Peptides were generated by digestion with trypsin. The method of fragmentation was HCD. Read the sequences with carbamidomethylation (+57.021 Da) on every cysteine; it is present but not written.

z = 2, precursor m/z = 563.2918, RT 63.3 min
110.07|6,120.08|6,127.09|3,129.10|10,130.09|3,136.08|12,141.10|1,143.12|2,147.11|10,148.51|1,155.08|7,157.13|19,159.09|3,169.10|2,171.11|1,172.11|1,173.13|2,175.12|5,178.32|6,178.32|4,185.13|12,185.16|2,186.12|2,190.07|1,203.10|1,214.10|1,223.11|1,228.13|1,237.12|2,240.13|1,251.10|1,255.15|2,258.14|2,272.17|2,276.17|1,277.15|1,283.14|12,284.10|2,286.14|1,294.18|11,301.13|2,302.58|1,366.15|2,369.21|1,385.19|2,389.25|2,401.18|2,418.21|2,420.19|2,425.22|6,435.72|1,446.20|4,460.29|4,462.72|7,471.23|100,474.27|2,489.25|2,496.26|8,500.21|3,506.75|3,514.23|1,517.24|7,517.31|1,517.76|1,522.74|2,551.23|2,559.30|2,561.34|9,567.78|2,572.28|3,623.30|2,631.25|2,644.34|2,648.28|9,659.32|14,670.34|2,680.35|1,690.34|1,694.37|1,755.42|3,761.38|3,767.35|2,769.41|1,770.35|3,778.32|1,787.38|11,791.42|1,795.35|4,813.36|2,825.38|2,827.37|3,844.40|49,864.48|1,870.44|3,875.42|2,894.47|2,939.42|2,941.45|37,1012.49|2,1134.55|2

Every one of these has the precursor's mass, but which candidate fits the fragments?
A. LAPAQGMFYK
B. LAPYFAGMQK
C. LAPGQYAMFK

Answer: C, LAPGQYAMFK. Tally of matched b and y ions: 7 for A, 7 for B and 12 for C.

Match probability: 99%
Annotated peaks: Imm-F (120.08); int. PG-CO (127.09); y1-H2O (129.10); y1-NH3 (130.09); Imm-Y (136.08); int. AP-CO (141.10); y1 (147.11); int. PG (155.08); a2 (157.13); int. AP (169.10); b2 (185.13); y2-H2O (276.17); y2-NH3 (277.15); int. PGQ (283.14); y2 (294.18); int. YAM (366.15); int. GQYA (420.19); y3 (425.22); int. PGQY (446.20); y8-NH3++ (462.72); y8++ (471.23); y4 (496.26); y9++ (506.75); int. PGQYA (517.24); int. PGQYAM (648.28); y5 (659.32); y6-NH3 (770.35); y6 (787.38); y7-NH3 (827.37); y7 (844.40); y8 (941.45); y9 (1012.49)